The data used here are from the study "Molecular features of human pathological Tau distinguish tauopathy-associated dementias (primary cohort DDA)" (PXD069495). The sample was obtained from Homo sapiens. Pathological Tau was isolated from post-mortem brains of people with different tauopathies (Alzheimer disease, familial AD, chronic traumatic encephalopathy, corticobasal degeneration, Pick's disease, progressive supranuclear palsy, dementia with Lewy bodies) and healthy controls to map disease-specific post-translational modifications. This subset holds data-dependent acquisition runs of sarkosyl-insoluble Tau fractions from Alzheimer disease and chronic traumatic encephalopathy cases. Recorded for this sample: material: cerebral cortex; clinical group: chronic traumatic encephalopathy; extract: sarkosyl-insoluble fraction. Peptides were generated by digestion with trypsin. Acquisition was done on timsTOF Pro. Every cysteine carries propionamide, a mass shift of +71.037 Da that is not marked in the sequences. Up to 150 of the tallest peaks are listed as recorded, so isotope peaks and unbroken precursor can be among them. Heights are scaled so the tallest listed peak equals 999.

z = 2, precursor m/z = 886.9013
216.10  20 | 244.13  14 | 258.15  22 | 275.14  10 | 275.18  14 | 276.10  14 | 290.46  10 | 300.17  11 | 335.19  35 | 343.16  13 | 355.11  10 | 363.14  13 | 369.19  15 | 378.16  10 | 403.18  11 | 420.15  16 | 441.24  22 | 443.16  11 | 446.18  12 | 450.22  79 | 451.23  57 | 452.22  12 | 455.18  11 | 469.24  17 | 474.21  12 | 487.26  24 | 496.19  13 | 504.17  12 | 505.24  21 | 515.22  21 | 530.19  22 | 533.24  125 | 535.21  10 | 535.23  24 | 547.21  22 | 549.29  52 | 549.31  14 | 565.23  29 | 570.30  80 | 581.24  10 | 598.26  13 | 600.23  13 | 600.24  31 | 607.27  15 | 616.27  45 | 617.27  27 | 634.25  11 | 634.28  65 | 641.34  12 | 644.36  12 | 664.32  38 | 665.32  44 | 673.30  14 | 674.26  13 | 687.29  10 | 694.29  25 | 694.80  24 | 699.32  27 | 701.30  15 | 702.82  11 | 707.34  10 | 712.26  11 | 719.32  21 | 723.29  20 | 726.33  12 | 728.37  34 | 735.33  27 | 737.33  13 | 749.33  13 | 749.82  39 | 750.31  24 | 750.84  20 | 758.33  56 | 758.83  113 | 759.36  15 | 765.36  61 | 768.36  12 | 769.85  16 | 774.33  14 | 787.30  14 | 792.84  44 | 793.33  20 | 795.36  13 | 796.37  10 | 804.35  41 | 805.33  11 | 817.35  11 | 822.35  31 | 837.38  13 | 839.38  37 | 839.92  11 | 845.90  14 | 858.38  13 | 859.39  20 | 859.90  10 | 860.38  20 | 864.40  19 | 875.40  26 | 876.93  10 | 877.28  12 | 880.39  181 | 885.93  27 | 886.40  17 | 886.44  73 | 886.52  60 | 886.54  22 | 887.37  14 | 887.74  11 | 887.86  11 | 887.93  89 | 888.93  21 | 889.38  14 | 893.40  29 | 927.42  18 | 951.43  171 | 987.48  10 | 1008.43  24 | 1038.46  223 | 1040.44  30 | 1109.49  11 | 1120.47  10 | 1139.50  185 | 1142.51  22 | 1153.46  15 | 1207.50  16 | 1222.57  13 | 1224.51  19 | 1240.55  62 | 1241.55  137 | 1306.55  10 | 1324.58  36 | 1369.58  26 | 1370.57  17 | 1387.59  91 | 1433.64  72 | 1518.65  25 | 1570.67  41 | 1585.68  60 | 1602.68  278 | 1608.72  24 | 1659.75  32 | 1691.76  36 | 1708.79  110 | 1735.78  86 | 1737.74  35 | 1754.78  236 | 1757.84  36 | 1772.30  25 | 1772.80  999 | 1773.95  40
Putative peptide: GLSQM[Oxidation]TTSADTDVDTSK
How sure: confident, 99%
Not ruled out: none close
Modifications: oxidation on M5
Mass error: +5.6 ppm
Backbone bonds with an ion: 14 of 16
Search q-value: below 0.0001
Organism: Homo sapiens
Measured neutral mass: 1771.788 Da
Annotation:
216.10	int. SQ
258.15	b3
276.10	int. QM[Oxidation]
335.19	y3
403.18	int. VDTS
450.22	y4
469.24	b5-CH4SO
505.24	a5
515.22	b5-H2O
533.24	b5
549.29	y5
616.27	b6-H2O
617.27	b6-NH3
634.28	b6
664.32	y6
694.29	y13 2+
694.80	y13 2+ M+1
707.34	a7
726.33	y14-CH4SO 2+
735.33	b7
749.33	y14-H2O 2+
749.82	y14-NH3 2+
758.33	y14 2+
765.36	y7
792.84	y15-H2O 2+
793.33	y15-NH3 2+
804.35	b8-H2O
805.33	b8-NH3
858.38	y16 2+
875.40	b9-H2O
880.39	y8
893.40	b9
951.43	y9
1008.43	b10
1038.46	y10
1109.49	b11
1139.50	y11
1222.57	y12-H2O
1224.51	b12
1240.55	y12
1306.55	b13-NH3
1369.58	y13-H2O
1370.57	y13-H2O M+1
1387.59	y13
1585.68	y15-NH3
1602.68	y15